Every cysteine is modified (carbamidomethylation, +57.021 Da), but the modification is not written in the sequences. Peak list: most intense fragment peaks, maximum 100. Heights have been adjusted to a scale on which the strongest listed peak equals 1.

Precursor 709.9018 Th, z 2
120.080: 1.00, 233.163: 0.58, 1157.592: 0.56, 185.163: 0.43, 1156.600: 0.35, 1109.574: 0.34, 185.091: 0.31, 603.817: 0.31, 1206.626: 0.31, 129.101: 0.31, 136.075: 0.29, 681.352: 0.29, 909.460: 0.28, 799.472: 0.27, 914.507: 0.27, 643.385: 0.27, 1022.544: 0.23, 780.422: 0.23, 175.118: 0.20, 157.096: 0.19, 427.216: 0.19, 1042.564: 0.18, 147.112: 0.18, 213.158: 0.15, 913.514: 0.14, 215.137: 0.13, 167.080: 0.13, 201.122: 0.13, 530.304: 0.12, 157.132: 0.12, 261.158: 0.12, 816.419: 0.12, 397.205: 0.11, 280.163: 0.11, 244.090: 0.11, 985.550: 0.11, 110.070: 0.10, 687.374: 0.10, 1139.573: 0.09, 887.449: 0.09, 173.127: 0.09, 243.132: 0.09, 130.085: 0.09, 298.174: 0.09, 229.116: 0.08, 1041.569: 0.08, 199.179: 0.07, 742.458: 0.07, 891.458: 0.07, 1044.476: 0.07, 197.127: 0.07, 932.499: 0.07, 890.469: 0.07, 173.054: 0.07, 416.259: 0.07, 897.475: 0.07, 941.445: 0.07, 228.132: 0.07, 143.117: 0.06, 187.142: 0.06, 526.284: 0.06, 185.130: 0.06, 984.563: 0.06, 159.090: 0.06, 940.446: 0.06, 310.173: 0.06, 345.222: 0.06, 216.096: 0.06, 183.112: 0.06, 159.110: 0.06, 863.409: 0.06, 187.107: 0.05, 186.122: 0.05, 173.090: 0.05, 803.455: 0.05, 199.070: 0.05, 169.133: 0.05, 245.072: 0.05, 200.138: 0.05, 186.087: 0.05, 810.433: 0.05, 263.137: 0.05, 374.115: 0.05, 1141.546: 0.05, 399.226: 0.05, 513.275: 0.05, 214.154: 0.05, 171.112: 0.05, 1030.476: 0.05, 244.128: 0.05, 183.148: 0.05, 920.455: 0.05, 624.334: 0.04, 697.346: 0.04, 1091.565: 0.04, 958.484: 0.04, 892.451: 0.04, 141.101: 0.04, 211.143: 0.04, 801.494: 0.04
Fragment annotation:
  147.112 y1
  310.173 y2
  397.205 y3
  624.334 y5
  681.352 y6
  780.422 y7
  909.460 y8
  1022.544 y9
  1109.574 y10
  1206.626 y11
  603.817 y11++
  213.158 b2
  129.101 y1-H2O
  130.085 y1-NH3
  891.458 y8-H2O
  1091.565 y10-H2O
  185.163 a2
  280.163 PSL-H2O internal
  298.174 PSL internal
  427.216 PSLE internal
  526.284 PSLEV internal
  136.075 immonium Y
Candidates:
1. IVPSLEVGNISYK, probability 0.99
Mods: none; Error: +5.2 ppm; Matched intensity: 32%; Observed mass: 1417.789 Da; Termini: one end was not made by the enzyme

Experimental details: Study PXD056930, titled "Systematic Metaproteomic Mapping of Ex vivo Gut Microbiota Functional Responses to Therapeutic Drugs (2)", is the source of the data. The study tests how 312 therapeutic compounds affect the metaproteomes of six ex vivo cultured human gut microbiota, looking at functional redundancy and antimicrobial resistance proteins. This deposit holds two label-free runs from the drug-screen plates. Sample details: organism: human gut metagenome; material: feces (ex vivo cultured gut microbiota). Peptides were produced with trypsin as the protease. The instrument was Orbitrap Exploris 480, and the fragmentation method was HCD.